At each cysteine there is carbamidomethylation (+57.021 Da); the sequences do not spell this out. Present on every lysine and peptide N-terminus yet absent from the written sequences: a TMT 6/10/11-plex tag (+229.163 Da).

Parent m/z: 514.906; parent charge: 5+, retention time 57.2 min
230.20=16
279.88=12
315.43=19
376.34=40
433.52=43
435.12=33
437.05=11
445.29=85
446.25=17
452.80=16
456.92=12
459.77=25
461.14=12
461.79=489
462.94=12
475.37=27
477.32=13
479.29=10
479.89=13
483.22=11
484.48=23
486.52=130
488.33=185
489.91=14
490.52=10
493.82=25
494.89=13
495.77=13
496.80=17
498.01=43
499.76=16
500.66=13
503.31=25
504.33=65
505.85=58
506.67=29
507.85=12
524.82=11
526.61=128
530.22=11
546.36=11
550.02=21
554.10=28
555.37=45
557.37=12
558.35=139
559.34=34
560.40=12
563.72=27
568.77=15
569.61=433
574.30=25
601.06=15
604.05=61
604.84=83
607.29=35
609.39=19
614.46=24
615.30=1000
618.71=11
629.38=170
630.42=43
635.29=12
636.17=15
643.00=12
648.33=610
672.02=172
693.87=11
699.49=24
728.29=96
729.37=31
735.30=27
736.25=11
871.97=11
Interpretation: TNLAVHEDKNRVPYVK
Posterior probability: 0.99
Not ruled out: -
Elemental formula: C107[13C]12H195N28[15N]3O31 | Matched intensity: 62% | Backbone bonds with an ion: 9 of 15 | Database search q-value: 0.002 | Neutral mass: 2569.494 Da
Labelled peaks: 376.34 = y1, 445.29 = b2, 446.25 = b2 isotope, 475.37 = y2, 488.33 = y8+++, 526.61 = y9+++, 555.37 = b8++, 558.35 = b3, 559.34 = b3 isotope, 569.61 = y10+++, 615.30 = y11+++, 629.38 = b4, 630.42 = b4 isotope, 648.33 = y12+++, 672.02 = y13+++

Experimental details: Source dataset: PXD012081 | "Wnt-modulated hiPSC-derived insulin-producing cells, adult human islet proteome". The sample derives from Homo sapiens. Sample details: run type: fraction series; material: hiPSC-derived pancreatic endocrine cells and adult pancreatic islets (mixed in TMT pool); extract: basic pH reversed-phase peptide fraction. Enzyme: trypsin. Fragment spectra were generated by CID and measured on Orbitrap Fusion. Fragments were measured at unit resolution, so match them within 0.5 m/z.